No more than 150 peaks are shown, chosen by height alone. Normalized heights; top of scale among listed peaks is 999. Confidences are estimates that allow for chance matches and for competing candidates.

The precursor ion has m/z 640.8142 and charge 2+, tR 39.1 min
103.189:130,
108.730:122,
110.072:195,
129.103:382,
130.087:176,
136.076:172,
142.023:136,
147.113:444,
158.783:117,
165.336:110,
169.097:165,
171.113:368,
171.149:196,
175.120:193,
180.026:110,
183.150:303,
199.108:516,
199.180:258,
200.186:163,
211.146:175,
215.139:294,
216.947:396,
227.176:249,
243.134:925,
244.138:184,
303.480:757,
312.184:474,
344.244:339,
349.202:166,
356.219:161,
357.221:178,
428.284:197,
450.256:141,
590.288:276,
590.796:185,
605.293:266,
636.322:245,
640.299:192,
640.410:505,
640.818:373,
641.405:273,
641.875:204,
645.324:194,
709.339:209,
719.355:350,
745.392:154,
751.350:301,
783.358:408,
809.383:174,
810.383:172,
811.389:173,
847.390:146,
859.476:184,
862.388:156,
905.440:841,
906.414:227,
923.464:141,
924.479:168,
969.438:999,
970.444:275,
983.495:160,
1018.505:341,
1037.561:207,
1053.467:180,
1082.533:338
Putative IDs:
* TPIWM(+15.99)DATTTK [99%]
PTMs: oxidation on M5; Formula: C56H89N13O19S; Error: +1.6 ppm; Bonds covered: 7 of 10; Source protein: Xylulose kinase (Dmel\CG3534, Q9VEQ0); Residues: 136-146; Taxon: Drosophila melanogaster
Explained peaks: 147.113 = y1, 450.256 = y4, 636.322 = y6, 783.358 = y7, 969.438 = y8, 1082.533 = y9, 590.288 = y10(2+), 199.108 = b2, 129.103 = y1-H2O, 130.087 = y1-NH3, 719.355 = y7-CH4SO, 905.440 = y8-CH4SO, 171.113 = a2, 640.818 = parent(2+), 970.444 = y8 iso1

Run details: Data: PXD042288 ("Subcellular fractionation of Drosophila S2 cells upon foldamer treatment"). Sample organism: Drosophila melanogaster. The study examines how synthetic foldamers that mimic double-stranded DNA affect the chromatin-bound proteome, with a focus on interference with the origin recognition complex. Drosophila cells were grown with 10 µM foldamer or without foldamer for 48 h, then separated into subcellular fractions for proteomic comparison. The sample: material: cultured cells; medium: Schneider's Drosophila medium; time: 48 h. Enzyme used for proteolysis: trypsin. Spectra were acquired by HCD fragmentation; the instrument was Q Exactive HF.